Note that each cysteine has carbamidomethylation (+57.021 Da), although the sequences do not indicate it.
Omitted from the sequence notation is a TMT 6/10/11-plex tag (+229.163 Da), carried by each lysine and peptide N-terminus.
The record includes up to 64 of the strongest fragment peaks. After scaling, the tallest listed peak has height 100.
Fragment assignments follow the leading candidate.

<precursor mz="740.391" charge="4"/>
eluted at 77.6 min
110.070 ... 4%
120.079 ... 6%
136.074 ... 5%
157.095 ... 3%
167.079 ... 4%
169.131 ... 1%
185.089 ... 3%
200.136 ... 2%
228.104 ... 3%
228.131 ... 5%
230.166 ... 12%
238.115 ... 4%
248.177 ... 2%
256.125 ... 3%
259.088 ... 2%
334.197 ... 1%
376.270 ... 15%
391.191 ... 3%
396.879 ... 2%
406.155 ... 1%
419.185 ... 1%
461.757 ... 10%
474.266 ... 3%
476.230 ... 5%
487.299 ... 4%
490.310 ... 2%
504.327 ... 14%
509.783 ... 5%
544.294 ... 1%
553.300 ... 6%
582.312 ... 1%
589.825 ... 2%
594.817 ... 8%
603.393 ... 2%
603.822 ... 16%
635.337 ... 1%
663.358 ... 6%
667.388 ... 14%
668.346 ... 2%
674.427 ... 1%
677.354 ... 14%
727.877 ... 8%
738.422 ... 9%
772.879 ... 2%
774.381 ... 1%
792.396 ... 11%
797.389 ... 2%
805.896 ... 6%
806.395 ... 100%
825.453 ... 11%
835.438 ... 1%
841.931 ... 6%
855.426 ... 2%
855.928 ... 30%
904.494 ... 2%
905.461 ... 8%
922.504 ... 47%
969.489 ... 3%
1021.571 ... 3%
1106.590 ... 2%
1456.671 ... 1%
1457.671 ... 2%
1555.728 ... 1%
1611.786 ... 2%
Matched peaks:
b10++: 806.395
y6: 922.504
b11++: 855.928
b7++: 603.822
y1: 376.270
y2: 504.327
b8++: 677.354
y3: 667.388
tag ion: 230.166
y5: 825.453
y6++: 461.757
y4: 738.422
b12++: 905.461
b7-H2O++: 594.817
imm F: 120.079
b6++: 553.300
b5++: 509.783
int. VQ: 228.131
b2: 476.230
imm Y: 136.074
y2-NH3: 487.299
int. PSA-H2O: 238.115
int. PS-H2O: 167.079
y7: 1021.571
int. PSA: 256.125
int. PS: 185.089
int. PS-CO: 157.095
b13++: 969.489
b4++: 474.266
b10-H2O++: 797.389
b10: 1611.786
b8-H2O++: 668.346
int. VQ-CO: 200.136
y6-H2O: 904.494
int. EE: 259.088
b6-H2O++: 544.294
y3++: 334.197
int. FEE: 406.155
int. PSAY: 419.185
Candidate peptides:
1. MDKNASTFEEVVQVPSAYQK | high
Modifications: only the fixed ones
Elemental formula: C123[13C]12H215N28[15N]3O40S
Calculated monoisotopic mass: 2957.5777 Da
Backbone bonds with an ion: 16 of 19
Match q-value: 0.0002
Taxon: Mus musculus
Order not shown by the fragments: M1-D2, K3-N4

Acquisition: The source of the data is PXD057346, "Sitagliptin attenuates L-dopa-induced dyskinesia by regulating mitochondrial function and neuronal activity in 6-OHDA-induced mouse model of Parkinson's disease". Origin (species): Mus musculus. Experimental condition: run type: fraction series; material: striatum; mixed conditions: vehicle + L-dopa and sitagliptin + L-dopa; fraction: fraction 07. Digest: trypsin. The instrument in this experiment was Orbitrap Exploris 240; ions were fragmented by HCD.